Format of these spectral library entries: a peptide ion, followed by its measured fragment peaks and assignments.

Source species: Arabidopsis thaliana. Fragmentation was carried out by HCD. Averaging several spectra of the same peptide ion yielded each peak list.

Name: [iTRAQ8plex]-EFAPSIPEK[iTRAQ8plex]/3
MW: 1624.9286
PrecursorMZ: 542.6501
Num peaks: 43
109.449 11
109.466 19
109.482 9
129.102 8
136.075 12
139.086 12
141.093 14
143.101 12
145.100 13
145.108 13
147.109 11
149.116 8
157.097 17 internal PS-CO
161.110 7
167.081 22 internal PS-H2O
171.065 10
175.119 16
185.092 15 internal PS
199.107 33 internal PE-CO
201.184 57
203.183 31
205.189 17
219.194 31
221.193 19
223.200 9
227.101 14 internal PE
305.208 13 cleaved tag
313.121 8
339.208 29 y3++
376.243 36
406.259 9 a1+
434.251 100 b1+
451.313 59 y1+
553.324 25 a2+
562.346 11 y2-H2O+
580.358 27 y2+
581.319 79 b2+
624.361 15 a3+
652.357 67 b3+
677.410 40 y3+
818.427 18 b5-H2O+
836.431 10 b5+
949.538 11 b6+
Certainty: 0.99